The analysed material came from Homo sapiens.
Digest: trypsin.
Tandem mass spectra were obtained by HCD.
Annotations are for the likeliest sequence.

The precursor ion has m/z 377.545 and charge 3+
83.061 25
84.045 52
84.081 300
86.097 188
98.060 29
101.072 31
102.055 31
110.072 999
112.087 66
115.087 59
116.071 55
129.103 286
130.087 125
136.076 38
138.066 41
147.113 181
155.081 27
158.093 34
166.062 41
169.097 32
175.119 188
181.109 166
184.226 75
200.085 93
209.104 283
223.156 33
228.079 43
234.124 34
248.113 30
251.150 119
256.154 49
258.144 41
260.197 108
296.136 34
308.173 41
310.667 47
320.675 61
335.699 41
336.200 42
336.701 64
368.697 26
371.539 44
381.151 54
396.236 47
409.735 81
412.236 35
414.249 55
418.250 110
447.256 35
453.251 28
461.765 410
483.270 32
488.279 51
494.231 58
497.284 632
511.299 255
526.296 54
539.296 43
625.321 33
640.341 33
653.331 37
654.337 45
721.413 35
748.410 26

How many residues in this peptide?
Length: 11 residues.

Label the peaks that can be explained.
110.072 H immonium | 497.284 y10++ | 461.765 y9++ | 209.104 b2+ | 511.299 y5+ | 175.119 y1+ | 181.109 a2+ | 418.250 y8++ | 409.735 y8-NH3++ | 112.087 R-NH3 immonium | 414.249 y4+ | 488.279 y10-H2O++ | 256.154 y5++ | 310.667 b6++ | 396.236 y4-H2O+ | 371.539 parent-H2O+++ | 721.413 y7-NH3+ | 158.093 y1-NH3+ | 296.136 b3+ | 169.097 int PA | 453.251 y9-NH3++

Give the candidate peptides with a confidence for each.
HASPARPPAAR (prob. 99%)

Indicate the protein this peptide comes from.
Fibronectin type III domain-containing protein 1 (FNDC1, Q4ZHG4), residues 975 to 985.

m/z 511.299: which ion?
Assignment for m/z 511.299: y5+, i.e. the last 5 residues (PPAAR), charge 1+.

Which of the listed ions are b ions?
b2, b3 and b6.

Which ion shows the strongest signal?
Assignment for m/z 110.072: H immonium, i.e. the immonium ion of histidine.